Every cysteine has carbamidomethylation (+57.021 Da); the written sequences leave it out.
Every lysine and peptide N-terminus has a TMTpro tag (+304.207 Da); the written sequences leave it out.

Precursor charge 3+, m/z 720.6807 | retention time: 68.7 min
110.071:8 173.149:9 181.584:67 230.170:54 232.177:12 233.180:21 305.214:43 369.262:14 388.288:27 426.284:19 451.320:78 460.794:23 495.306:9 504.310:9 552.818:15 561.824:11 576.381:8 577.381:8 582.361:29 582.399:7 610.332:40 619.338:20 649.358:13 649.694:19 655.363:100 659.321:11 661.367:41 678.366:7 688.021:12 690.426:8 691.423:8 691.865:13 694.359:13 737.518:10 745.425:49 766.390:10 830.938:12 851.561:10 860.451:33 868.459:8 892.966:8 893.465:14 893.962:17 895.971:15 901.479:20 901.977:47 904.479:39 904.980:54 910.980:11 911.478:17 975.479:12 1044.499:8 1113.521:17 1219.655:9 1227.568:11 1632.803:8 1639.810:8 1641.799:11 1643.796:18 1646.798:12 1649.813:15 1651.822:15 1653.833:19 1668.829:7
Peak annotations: 451.320: y1 +K, 582.361: y2 +M, 745.425: y3 +Y, 860.451: y4 +D, 975.479: y5 +D, 737.518: b1 +K, 369.262: b1^2+, 851.561: b2 +N, 426.284: b2^2+, 1044.499: y6-98, 460.794: b3-98^2+, 659.321: b6-98^2+, 688.021: precursor-98^3+, 305.214: tag ion
Match: KNS[+79.9663]S[+79.9663]DDYMK
Reliability: almost certain, 99%
Next best: none
Mods: phosphorylation on S3 and phosphorylation on S4
Molecular formula: C68[13C]21H147N15[15N]6O33P2S
Mass error: +0.5 ppm
Cleavages seen: 7 of 8

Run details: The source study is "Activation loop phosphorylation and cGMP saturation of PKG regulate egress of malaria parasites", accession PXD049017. Organism: Plasmodium falciparum 3D7. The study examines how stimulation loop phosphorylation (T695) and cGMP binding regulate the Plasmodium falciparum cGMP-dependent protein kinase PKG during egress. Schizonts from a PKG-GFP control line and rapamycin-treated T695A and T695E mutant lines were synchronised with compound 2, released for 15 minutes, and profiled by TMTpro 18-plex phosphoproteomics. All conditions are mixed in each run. Experimental condition: strain: 3D7; material: schizonts; treatment: compound 2 for 2 h then washout for 15 min; extract: phosphopeptides (SMOAC TiO2 and Fe-NTA), high pH reversed-phase fraction; tmt mix: PKG-GFP control, pkg T695A and pkg T695E lines (rapamycin treated), 3 biological x 2 technical replicates; fraction: 4. The proteins underwent trypsin digestion. Instrument: Orbitrap Eclipse (fragmentation by HCD).